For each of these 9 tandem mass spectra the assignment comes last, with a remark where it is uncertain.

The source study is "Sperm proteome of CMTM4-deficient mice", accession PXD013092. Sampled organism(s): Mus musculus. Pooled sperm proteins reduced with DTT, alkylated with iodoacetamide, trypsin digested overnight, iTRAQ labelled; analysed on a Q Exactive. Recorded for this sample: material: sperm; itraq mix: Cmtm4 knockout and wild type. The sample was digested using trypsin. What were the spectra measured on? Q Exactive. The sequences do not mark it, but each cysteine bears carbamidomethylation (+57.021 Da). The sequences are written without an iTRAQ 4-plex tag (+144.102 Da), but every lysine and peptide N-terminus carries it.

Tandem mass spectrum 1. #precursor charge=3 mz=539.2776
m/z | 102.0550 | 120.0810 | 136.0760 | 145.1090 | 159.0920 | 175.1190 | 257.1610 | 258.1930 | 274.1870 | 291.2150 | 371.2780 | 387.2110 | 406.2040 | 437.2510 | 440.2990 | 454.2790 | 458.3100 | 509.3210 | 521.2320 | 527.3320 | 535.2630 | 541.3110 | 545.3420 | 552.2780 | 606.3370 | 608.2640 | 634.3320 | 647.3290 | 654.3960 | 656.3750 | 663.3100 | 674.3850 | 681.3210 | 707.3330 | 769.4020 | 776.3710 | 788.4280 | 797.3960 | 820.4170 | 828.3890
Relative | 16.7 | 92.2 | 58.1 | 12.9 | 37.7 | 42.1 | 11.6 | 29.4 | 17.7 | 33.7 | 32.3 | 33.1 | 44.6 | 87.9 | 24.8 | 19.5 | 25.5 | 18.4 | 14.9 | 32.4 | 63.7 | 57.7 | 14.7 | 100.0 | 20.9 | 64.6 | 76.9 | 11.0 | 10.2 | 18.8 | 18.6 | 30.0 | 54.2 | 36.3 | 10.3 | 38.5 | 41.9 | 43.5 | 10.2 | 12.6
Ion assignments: 102.0550 = E immonium, 120.0810 = F immonium, 136.0760 = Y immonium, 145.1090 = intact tag, 175.1190 = y1, 257.1610 = y2-NH3, 258.1930 = b1, 274.1870 = y2, 371.2780 = b2, 437.2510 = y3, 440.2990 = b3-H2O, 458.3100 = b3, 527.3320 = b4-H2O, 545.3420 = b4, 552.2780 = y4, 656.3750 = b5-H2O, 663.3100 = y5-H2O, 674.3850 = b5, 681.3210 = y5, 788.4280 = b6, 828.3890 = y6
Putative peptide: LISSENFEN[Deamidated]YVR, fairly high

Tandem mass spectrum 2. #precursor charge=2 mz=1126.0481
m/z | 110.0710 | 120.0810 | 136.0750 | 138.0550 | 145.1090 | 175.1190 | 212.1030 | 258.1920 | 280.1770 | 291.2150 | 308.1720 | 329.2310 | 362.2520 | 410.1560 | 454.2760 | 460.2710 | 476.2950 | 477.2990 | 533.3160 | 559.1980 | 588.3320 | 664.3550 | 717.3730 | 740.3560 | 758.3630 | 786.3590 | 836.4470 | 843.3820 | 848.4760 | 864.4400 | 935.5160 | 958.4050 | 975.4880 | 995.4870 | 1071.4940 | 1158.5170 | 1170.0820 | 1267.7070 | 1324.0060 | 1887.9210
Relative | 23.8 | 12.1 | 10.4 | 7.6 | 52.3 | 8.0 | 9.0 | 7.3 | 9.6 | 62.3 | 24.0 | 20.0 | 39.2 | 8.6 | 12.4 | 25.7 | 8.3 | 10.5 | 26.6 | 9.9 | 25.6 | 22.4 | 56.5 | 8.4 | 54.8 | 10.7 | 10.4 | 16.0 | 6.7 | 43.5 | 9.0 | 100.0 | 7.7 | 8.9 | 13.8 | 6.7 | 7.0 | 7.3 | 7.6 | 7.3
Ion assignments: 120.0810 = F immonium, 136.0750 = Y immonium, 145.1090 = intact tag, 280.1770 = a1, 291.2150 = y1, 308.1720 = b1, 362.2520 = y2, 476.2950 = y3, 533.3160 = y4, 664.3550 = y5, 758.3630 = a5, 786.3590 = b5, 843.3820 = b6, 848.4760 = y7, 935.5160 = y8, 958.4050 = b7, 1071.4940 = b8, 1158.5170 = b9
Putative peptide: YFD[Dehydrated]SFGDLSSASAIMGNAK, low / YFDS[Dehydrated]FGDLSSASAIMGNAK, low

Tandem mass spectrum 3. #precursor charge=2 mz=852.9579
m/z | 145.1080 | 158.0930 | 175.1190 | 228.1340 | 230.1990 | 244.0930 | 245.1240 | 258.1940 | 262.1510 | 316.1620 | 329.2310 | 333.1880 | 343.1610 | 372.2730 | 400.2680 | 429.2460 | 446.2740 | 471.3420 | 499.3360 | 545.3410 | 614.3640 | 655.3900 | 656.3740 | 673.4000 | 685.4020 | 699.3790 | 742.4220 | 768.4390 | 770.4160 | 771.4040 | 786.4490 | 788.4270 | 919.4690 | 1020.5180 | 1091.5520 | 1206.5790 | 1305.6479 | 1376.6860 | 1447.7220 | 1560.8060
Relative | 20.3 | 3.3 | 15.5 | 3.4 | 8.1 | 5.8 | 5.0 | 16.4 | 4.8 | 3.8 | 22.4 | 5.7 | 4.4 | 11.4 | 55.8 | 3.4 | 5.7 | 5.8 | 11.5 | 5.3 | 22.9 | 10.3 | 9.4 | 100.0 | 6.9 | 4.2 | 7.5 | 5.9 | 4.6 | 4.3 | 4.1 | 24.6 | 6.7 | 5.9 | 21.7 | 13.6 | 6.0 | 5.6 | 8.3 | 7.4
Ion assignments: 145.1080 = intact tag, 158.0930 = y1-NH3, 175.1190 = y1, 228.1340 = QV internal, 230.1990 = a1, 244.0930 = N[Deamidated]Q internal, 245.1240 = y2-NH3, 258.1940 = b1, 262.1510 = y2, 316.1620 = y3-NH3, 329.2310 = b2, 333.1880 = y3, 343.1610 = N[Deamidated]QV internal, 372.2730 = a3, 400.2680 = b3, 429.2460 = y4-NH3, 446.2740 = y4, 471.3420 = a4, 499.3360 = b4, 545.3410 = y5, 614.3640 = b5, 655.3900 = y6-H2O, 656.3740 = y6-NH3, 673.4000 = y6, 685.4020 = b6, 768.4390 = b7-H2O, 770.4160 = y7-H2O, 771.4040 = y7-NH3, 786.4490 = b7, 788.4270 = y7, 919.4690 = y8, 1020.5180 = y9, 1091.5520 = y10, 1206.5790 = y11, 1305.6479 = y12, 1376.6860 = y13, 1447.7220 = y14
Putative peptide: LAAVDATMN[Deamidated]QVLASR, high

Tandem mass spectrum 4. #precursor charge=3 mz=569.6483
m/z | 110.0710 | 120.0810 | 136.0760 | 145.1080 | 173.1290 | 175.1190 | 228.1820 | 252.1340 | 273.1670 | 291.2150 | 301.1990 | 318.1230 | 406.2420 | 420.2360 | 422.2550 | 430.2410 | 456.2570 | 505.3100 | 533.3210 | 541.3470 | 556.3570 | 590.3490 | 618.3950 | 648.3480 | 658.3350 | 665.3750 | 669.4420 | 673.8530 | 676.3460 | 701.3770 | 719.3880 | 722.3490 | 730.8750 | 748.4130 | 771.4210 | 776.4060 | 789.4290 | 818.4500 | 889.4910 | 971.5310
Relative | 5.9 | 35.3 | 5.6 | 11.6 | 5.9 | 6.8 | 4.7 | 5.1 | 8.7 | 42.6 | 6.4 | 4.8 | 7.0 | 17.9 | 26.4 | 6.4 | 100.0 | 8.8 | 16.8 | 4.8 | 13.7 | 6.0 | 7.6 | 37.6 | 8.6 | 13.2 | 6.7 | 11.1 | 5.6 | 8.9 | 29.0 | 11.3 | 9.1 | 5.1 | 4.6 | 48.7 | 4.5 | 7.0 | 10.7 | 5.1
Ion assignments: 120.0810 = F immonium, 145.1080 = intact tag, 273.1670 = b1, 291.2150 = y1, 420.2360 = b2, 422.2550 = y2, 533.3210 = b3, 590.3490 = y4, 648.3480 = b4, 701.3770 = y5-H2O, 719.3880 = y5, 748.4130 = a5, 776.4060 = b5, 818.4500 = y6, 889.4910 = b6, 971.5310 = b7-NH3
Putative peptide: QFIDQLVES[Dehydrated]VMK, medium / QFIDQLVE[Dehydrated]SVMK, very low

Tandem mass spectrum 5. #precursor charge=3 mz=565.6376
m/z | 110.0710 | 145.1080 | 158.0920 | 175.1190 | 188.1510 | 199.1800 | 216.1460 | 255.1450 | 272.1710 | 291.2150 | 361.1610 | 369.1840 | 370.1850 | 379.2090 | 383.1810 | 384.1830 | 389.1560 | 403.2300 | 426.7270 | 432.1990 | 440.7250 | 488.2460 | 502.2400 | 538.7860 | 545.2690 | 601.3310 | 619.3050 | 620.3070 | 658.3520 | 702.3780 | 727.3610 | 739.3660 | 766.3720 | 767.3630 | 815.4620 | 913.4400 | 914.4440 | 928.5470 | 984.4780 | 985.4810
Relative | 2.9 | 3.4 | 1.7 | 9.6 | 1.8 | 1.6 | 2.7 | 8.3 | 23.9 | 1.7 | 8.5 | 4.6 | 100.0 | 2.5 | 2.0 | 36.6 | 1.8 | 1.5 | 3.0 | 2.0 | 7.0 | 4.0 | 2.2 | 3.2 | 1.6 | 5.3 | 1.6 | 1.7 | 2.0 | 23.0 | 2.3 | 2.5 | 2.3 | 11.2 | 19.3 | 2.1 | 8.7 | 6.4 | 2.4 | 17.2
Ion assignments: 110.0710 = H immonium, 145.1080 = intact tag, 158.0920 = y1-NH3, 175.1190 = y1, 255.1450 = y2-NH3, 272.1710 = y2, 379.2090 = b2, 384.1830 = b6 2+, 389.1560 = PD[Dehydrated]GH internal, 440.7250 = b7 2+, 488.2460 = y4, 502.2400 = PD[Dehydrated]GHL internal, 538.7860 = b9-H2O 2+, 601.3310 = y5, 702.3780 = y6, 739.3660 = a6, 767.3630 = b6, 815.4620 = y7, 928.5470 = y8
Putative peptide: YAPD[Dehydrated]GHLITLSEPR, fairly high

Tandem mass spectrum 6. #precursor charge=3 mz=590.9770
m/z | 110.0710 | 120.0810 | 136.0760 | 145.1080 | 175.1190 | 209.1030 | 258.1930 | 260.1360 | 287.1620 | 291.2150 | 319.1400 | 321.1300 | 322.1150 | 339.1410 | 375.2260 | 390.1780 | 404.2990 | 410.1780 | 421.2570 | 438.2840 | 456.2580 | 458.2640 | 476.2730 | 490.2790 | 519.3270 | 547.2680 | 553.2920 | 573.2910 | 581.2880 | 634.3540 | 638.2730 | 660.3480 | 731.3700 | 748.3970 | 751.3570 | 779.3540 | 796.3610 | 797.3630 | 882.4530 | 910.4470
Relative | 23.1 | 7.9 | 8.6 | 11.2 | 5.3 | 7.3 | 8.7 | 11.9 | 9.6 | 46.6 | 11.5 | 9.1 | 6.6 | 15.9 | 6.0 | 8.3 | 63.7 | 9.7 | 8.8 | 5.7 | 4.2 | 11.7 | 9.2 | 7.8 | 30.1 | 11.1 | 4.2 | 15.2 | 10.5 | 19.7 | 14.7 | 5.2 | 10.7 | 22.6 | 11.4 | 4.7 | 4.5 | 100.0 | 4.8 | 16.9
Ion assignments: 136.0760 = Y immonium, 145.1080 = intact tag, 258.1930 = b1, 291.2150 = y1, 404.2990 = y2, 421.2570 = b2, 519.3270 = y3, 553.2920 = a3, 581.2880 = b3, 634.3540 = y4, 731.3700 = y5-NH3, 748.3970 = y5, 779.3540 = b5-H2O, 797.3630 = b5, 882.4530 = a6, 910.4470 = b6
Putative peptide: IYCTDLLNN[Deamidated]DLK, high

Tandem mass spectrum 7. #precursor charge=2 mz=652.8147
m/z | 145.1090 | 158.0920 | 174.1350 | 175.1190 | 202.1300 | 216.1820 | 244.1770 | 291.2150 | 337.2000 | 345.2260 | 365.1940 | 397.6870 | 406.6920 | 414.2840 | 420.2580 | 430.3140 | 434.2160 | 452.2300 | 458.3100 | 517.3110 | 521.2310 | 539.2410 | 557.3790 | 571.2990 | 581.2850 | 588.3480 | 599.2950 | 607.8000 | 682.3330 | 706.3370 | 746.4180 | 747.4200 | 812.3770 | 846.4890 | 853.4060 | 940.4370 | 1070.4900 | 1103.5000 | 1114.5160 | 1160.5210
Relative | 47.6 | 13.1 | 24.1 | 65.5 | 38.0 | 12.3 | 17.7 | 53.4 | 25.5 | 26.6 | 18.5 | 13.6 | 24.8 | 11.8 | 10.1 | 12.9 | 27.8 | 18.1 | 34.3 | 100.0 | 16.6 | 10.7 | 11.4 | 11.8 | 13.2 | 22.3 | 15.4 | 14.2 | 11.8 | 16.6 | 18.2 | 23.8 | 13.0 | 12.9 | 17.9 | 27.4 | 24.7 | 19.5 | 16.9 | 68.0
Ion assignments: 145.1090 = intact tag, 158.0920 = y1-NH3, 174.1350 = a1, 175.1190 = y1, 202.1300 = b1, 337.2000 = a2, 365.1940 = b2, 434.2160 = b3-H2O, 452.2300 = b3, 571.2990 = a4, 581.2850 = b4-H2O, 599.2950 = b4, 682.3330 = b5-H2O, 706.3370 = y6, 853.4060 = y7, 940.4370 = y8, 1103.5000 = y9
Putative peptide: GYSFTT[Formyl]TAER, low / GYSFTTT[Formyl]AER, low

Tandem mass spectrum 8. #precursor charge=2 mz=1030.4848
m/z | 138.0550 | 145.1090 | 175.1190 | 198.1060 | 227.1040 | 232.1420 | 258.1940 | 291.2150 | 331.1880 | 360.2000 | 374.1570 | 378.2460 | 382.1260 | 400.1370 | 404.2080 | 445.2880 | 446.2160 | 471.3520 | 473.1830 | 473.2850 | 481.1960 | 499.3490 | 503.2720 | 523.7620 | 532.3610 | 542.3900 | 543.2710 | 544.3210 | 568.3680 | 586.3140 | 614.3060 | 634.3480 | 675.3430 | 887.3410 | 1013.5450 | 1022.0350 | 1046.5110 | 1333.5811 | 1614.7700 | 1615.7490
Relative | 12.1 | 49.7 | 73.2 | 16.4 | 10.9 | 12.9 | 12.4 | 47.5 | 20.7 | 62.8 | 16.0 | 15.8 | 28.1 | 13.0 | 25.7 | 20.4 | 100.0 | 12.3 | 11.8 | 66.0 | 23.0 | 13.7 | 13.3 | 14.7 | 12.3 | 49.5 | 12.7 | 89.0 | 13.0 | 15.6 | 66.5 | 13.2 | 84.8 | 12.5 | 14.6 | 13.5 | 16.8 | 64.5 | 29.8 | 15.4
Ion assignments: 145.1090 = intact tag, 175.1190 = y1, 331.1880 = b1, 446.2160 = b2, 473.1830 = PSCQ internal, 543.2710 = b3, 586.3140 = a4, 614.3060 = b4, 675.3430 = y6, 1333.5811 = y12
Putative peptide: WDPAIPSCQADSGLQN[Deamidated]R, fairly high

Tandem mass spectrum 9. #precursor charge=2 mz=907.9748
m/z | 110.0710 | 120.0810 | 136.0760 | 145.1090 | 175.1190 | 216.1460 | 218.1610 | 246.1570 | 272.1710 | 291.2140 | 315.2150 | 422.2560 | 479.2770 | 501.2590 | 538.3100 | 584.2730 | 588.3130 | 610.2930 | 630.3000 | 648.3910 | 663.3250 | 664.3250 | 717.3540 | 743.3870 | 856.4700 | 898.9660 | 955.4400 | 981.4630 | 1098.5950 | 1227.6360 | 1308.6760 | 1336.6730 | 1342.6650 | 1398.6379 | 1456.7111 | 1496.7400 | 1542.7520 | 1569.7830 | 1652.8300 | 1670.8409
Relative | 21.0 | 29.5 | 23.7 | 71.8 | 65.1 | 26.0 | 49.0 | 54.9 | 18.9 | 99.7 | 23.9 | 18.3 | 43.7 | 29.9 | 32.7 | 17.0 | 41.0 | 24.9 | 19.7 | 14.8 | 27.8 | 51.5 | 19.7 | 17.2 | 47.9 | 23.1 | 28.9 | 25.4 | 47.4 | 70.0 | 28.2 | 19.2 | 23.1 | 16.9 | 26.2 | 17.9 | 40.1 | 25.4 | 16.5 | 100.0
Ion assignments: 145.1090 = intact tag, 218.1610 = a1, 246.1570 = b1, 291.2140 = y1, 422.2560 = y2, 479.2770 = y3, 588.3130 = b4, 630.3000 = y4, 663.3250 = y10-NH3 2+, 717.3540 = b5, 743.3870 = y5, 856.4700 = y6, 898.9660 = p-H2O 2+, 1098.5950 = y8, 1227.6360 = y9, 1308.6760 = a10, 1336.6730 = b10, 1342.6650 = y10, 1456.7111 = y11, 1569.7830 = y12
Putative peptide: TLNDELEIIEGMK, carrying a sodium ion in place of a proton (+21.982 Da) at an undetermined site, fairly high